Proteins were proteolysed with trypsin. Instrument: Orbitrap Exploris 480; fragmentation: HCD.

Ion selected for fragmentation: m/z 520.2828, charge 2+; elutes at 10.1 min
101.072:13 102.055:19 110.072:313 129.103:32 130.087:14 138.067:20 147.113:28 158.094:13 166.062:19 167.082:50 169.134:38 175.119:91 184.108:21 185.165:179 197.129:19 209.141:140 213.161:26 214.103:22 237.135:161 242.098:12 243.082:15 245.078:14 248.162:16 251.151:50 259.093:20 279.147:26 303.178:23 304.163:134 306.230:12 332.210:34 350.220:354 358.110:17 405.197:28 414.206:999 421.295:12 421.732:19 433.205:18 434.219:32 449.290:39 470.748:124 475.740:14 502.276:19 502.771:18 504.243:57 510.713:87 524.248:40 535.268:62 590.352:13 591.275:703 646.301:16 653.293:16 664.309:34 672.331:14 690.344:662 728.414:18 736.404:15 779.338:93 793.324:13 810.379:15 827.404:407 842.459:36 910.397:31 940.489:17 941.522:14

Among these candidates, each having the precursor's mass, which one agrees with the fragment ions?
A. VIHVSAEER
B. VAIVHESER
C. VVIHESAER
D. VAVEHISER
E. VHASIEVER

Answer: A
Matches among the b and y ions: 14 for A, 5 for B, 7 for C, 5 for D and 6 for E.

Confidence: 99%
Peak identities: 102.055 = imm E, 110.072 = imm H, 158.094 = y1-NH3, 175.119 = y1, 185.165 = a2, 209.141 = internal-HV-CO, 213.161 = b2, 237.135 = internal-HV, 251.151 = internal-IH, 259.093 = internal-EE, 304.163 = y2, 332.210 = b3-H2O, 350.220 = b3, 405.197 = y7-H2O 2+, 414.206 = y7 2+, 421.295 = a4, 433.205 = y3, 449.290 = b4, 470.748 = y8 2+, 504.243 = y4, 591.275 = y5, 672.331 = y6-H2O, 690.344 = y6, 736.404 = b7, 810.379 = y7-NH3, 827.404 = y7, 940.489 = y8